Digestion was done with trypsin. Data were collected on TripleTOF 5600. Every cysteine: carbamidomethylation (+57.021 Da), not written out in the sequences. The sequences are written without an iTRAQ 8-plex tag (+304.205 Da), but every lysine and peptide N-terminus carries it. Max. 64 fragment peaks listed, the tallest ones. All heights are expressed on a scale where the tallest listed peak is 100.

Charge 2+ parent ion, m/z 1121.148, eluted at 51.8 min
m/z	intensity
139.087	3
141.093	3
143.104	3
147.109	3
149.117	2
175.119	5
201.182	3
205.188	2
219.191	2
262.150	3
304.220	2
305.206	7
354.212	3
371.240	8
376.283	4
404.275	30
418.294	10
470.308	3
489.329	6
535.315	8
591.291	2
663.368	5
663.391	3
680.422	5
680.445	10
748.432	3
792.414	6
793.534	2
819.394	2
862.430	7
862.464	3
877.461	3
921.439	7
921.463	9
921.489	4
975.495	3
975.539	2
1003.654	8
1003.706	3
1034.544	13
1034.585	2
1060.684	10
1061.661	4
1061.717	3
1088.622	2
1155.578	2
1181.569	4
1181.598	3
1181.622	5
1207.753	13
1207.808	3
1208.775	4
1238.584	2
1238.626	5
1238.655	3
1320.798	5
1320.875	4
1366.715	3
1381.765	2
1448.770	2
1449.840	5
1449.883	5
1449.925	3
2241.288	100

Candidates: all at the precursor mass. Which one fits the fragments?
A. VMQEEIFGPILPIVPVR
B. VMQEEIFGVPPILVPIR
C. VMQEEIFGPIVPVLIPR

A. Match counts for b and y ions: 18 for A, 13 for B and 15 for C.

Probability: 99%
Annotation: 2241.288 -> precursor, 404.275 -> b1, 1207.753 -> y11, 1034.544 -> b6, 680.445 -> y6, 1060.684 -> y10, 921.463 -> b5, 371.240 -> y3, 1003.654 -> y9, 535.315 -> b2, 792.414 -> b4, 175.119 -> y1, 1449.883 -> y13, 1238.626 -> b8, 1181.622 -> b7, 376.283 -> a1, 354.212 -> y3-NH3, 470.308 -> y4, 663.391 -> b3, 793.534 -> y7, 1448.770 -> b10